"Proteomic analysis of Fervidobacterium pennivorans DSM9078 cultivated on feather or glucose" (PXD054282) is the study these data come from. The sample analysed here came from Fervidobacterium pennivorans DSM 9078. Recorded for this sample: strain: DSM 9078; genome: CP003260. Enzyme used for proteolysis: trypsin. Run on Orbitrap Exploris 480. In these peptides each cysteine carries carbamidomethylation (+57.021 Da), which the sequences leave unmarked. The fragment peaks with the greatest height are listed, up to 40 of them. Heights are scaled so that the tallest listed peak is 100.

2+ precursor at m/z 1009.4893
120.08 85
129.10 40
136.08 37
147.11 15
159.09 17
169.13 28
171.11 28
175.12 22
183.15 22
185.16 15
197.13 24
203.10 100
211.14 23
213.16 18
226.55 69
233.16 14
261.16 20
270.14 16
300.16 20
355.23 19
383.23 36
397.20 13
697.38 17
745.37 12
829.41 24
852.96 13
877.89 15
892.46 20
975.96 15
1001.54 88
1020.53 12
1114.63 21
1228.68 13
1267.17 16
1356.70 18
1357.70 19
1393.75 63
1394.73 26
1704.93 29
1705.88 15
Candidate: no peptide assigned